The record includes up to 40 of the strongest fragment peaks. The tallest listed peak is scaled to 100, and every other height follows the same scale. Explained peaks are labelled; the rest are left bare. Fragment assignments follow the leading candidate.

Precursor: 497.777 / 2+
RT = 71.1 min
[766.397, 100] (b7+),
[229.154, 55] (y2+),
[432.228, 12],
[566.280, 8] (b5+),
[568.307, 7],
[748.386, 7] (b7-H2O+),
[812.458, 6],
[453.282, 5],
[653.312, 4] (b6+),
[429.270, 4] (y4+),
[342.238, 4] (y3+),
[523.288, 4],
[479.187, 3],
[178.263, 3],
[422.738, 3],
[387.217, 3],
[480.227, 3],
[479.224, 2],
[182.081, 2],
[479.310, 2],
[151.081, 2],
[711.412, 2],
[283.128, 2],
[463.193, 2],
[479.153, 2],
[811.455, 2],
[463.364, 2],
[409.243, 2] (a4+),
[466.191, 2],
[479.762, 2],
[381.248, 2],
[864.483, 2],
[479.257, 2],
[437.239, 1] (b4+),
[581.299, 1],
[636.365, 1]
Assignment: LPPEESLPL (confidence 99%)
Modified residues: none; Chemical formula: C46H75N9O15; Calculated monoisotopic mass: 993.5383 Da; Explained intensity: 70%; Bonds covered: 4 of 8; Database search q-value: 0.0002

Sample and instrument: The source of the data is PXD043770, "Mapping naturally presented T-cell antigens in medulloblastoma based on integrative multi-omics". The analysed material came from Homo sapiens. The sample: material: brain tumor tissue; clinical group: medulloblastoma; extract: HLA class I immunoprecipitation (W6/32). Protease: none. Tandem mass spectra were obtained on Orbitrap Fusion Lumos by means of CID fragmentation.